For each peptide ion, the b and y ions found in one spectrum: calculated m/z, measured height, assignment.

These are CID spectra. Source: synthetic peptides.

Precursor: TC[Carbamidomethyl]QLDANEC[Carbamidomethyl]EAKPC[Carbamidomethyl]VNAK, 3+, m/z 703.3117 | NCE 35
216.134 (1) [y4++]
218.150 (1) [y2]
262.086 (11) [b2]
296.150 (1) [y5++]
332.193 (1) [y3]
344.676 (1) [y6++]
390.144 (8) [b3]
408.723 (1) [y7++]
431.261 (1) [y4]
444.242 (2) [y8++]
503.228 (10) [b4]
508.763 (2) [y9++]
588.779 (4) [y10++]
591.292 (2) [y5]
618.255 (7) [b5]
653.300 (7) [y11++]
688.345 (14) [y6]
689.292 (7) [b6]
710.321 (1) [y12++]
710.795 (1) [b12++]
745.840 (25) [y13++]
759.322 (1) [b13++]
803.335 (59) [b7]
803.353 (59) [y14++]
816.440 (2) [y7]
839.337 (1) [b14++]
859.895 (57) [y15++]
887.477 (1) [y8]
923.925 (100) [y16++]
932.378 (2) [b8]
981.411 (3) [b17++]
1016.519 (1) [y9]
1092.408 (1) [b9]
1176.550 (1) [y10]
1221.451 (1) [b10]
1292.488 (1) [b11]
1305.593 (1) [y11]
1419.635 (1) [y12]

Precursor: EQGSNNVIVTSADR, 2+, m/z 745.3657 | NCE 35
258.108 (2) [b2]
290.146 (4) [y2]
315.130 (1) [b3]
361.183 (7) [y3]
381.211 (1) [y7++]
402.162 (1) [b4]
448.215 (29) [y4]
487.767 (1) [y9++]
516.205 (1) [b5]
549.263 (87) [y5]
588.304 (1) [y11++]
616.815 (3) [y12++]
630.248 (4) [b6]
648.331 (90) [y6]
680.844 (1) [y13++]
729.316 (7) [b7]
761.415 (100) [y7]
842.400 (7) [b8]
860.484 (16) [y8]
941.469 (8) [b9]
974.527 (17) [y9]
1042.516 (3) [b10]
1088.569 (8) [y10]
1129.548 (1) [b11]
1175.601 (3) [y11]
1200.585 (1) [b12]
1232.623 (18) [y12]
1315.612 (3) [b13]
1360.682 (1) [y13]

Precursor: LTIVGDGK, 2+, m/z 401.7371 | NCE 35
147.113 (3) [y1]
204.134 (8) [y2]
215.139 (51) [b2]
238.129 (1) [y5++]
294.671 (8) [y6++]
319.161 (1) [y3]
328.223 (5) [b3]
345.195 (3) [y7++]
376.183 (25) [y4]
427.292 (11) [b4]
475.251 (31) [y5]
484.313 (1) [b5]
588.335 (100) [y6]
599.340 (5) [b6]
656.361 (1) [b7]
689.383 (11) [y7]

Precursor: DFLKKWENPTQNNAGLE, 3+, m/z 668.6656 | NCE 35
261.145 (3) [y2]
263.103 (1) [b2]
318.166 (3) [y3]
376.187 (1) [b3]
389.203 (2) [y4]
474.253 (1) [b7++]
503.246 (2) [y5]
504.282 (1) [b4]
531.274 (3) [b8++]
579.801 (1) [b9++]
617.289 (5) [y6]
630.325 (6) [b10++]
632.377 (2) [b5]
694.354 (8) [b11++]
745.348 (2) [y7]
750.857 (1) [y13++]
751.375 (4) [b12++]
808.397 (10) [b13++]
814.905 (1) [y14++]
818.456 (1) [b6]
843.915 (27) [b14++]
846.395 (1) [y8]
871.447 (2) [y15++]
872.426 (72) [b15++]
928.968 (100) [b16++]
943.448 (2) [y9]
947.499 (1) [b7]
1057.491 (1) [y10]
1061.542 (1) [b8]
1158.594 (1) [b9]
1186.533 (1) [y11]
1615.786 (1) [b13]

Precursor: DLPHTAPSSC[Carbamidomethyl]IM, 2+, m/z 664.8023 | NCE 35
229.118 (2) [b2]
263.142 (7) [y2]
318.161 (1) [b6++]
326.171 (1) [b3]
410.203 (1) [b8++]
423.173 (5) [y3]
453.719 (2) [b9++]
463.230 (2) [b4]
502.220 (1) [y9++]
510.205 (5) [y4]
533.735 (32) [b10++]
550.747 (36) [y10++]
564.278 (5) [b5]
590.277 (100) [b11++]
597.237 (2) [y5]
607.289 (4) [y11++]
635.315 (47) [b6]
694.290 (59) [y6]
732.367 (2) [b7]
765.327 (3) [y7]
819.400 (7) [b8]
866.375 (2) [y8]
906.432 (9) [b9]
1003.434 (1) [y9]
1066.462 (38) [b10]
1100.486 (7) [y10]
1179.546 (13) [b11]
1213.570 (1) [y11]

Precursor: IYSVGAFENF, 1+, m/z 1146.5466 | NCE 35
364.187 (1) [b3]
409.172 (3) [y3]
463.255 (2) [b4]
520.277 (5) [b5]
556.240 (41) [y4]
591.314 (17) [b6]
627.277 (9) [y5]
684.299 (46) [y6]
738.382 (21) [b7]
783.367 (75) [y7]
867.425 (33) [b8]
870.399 (100) [y8]
981.468 (71) [b9]
1033.463 (6) [y9]

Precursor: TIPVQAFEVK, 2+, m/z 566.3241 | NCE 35
215.139 (6) [b2]
246.181 (1) [y2]
297.168 (1) [y5++]
312.192 (1) [b3]
361.198 (1) [y6++]
375.224 (1) [y3]
411.260 (1) [b4]
459.258 (100) [y8++]
515.800 (1) [y9++]
522.292 (1) [y4]
539.319 (1) [b5]
593.329 (1) [y5]
610.356 (1) [b6]
721.388 (1) [y6]
757.424 (1) [b7]
820.456 (1) [y7]
886.467 (1) [b8]
917.509 (33) [y8]
985.535 (1) [b9]
1030.593 (1) [y9]

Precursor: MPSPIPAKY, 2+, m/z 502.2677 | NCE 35
182.081 (14) [y1]
229.101 (22) [b2]
239.637 (1) [y4++]
296.179 (4) [y5++]
310.176 (8) [y2]
316.133 (28) [b3]
344.705 (8) [y6++]
381.213 (3) [y3]
388.221 (43) [y7++]
411.731 (9) [b8++]
413.185 (2) [b4]
436.747 (84) [y8++]
478.266 (100) [y4]
526.269 (49) [b5]
591.350 (7) [y5]
623.322 (1) [b6]
688.403 (52) [y6]
694.359 (34) [b7]
775.435 (45) [y7]
822.454 (26) [b8]
872.488 (41) [y8]

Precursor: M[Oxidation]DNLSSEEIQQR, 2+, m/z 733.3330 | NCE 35
263.070 (13) [b2]
303.178 (15) [y2]
377.113 (20) [b3]
431.236 (60) [y3]
445.222 (2) [y7++]
488.738 (1) [y8++]
490.197 (46) [b4]
544.320 (29) [y4]
545.280 (8) [y9++]
577.229 (13) [b5]
602.302 (2) [y10++]
659.815 (1) [y11++]
664.261 (4) [b6]
673.363 (30) [y5]
793.303 (5) [b7]
802.405 (24) [y6]
889.437 (58) [y7]
922.346 (10) [b8]
976.469 (100) [y8]
1035.430 (21) [b9]
1089.553 (21) [y9]
1163.489 (10) [b10]
1203.596 (9) [y10]
1291.547 (6) [b11]
1318.623 (1) [y11]

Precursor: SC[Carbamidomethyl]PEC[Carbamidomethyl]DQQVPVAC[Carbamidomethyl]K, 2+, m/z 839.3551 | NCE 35
248.070 (1) [b2]
307.143 (3) [y2]
345.123 (1) [b3]
378.181 (7) [y3]
401.218 (1) [y7++]
474.165 (1) [b4]
477.249 (1) [y4]
574.302 (57) [y5]
602.776 (1) [y10++]
634.196 (1) [b5]
667.297 (1) [y11++]
673.370 (7) [y6]
715.824 (100) [y12++]
749.223 (2) [b6]
795.839 (1) [y13++]
801.429 (2) [y7]
877.281 (1) [b7]
929.487 (4) [y8]
1005.340 (4) [b8]
1044.514 (2) [y9]
1104.408 (38) [b9]
1201.461 (1) [b10]
1204.545 (4) [y10]
1300.530 (8) [b11]
1333.588 (1) [y11]
1371.567 (4) [b12]
1430.640 (7) [y12]
1531.597 (2) [b13]

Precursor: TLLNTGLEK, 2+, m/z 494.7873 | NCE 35
147.113 (1) [y1]
215.139 (30) [b2]
223.634 (1) [y4++]
274.158 (1) [y5++]
276.155 (1) [y2]
328.223 (6) [b3]
331.179 (1) [y6++]
387.721 (5) [y7++]
389.239 (1) [y3]
442.266 (2) [b4]
444.263 (3) [y8++]
446.261 (3) [y4]
543.314 (1) [b5]
547.309 (5) [y5]
600.335 (1) [b6]
661.352 (24) [y6]
713.419 (1) [b7]
774.436 (100) [y7]
842.462 (1) [b8]
887.520 (1) [y8]

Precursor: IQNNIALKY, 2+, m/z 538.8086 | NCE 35
182.081 (13) [y1]
242.150 (36) [b2]
304.194 (1) [y5++]
310.176 (50) [y2]
356.193 (6) [b3]
361.216 (1) [y6++]
418.237 (1) [y7++]
423.260 (16) [y3]
470.236 (8) [b4]
482.267 (31) [y8++]
494.297 (35) [y4]
583.320 (18) [b5]
607.381 (8) [y5]
654.357 (16) [b6]
721.424 (9) [y6]
767.441 (49) [b7]
835.467 (100) [y7]
895.536 (20) [b8]
963.526 (6) [y8]

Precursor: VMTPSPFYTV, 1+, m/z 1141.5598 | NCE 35
332.164 (1) [b3]
382.197 (1) [y3]
429.217 (3) [b4]
516.249 (1) [b5]
529.266 (1) [y4]
613.301 (1) [b6]
626.318 (47) [y5]
713.350 (4) [y6]
760.370 (6) [b7]
810.403 (100) [y7]
911.451 (51) [y8]
923.433 (27) [b8]
1024.481 (19) [b9]
1042.491 (1) [y9]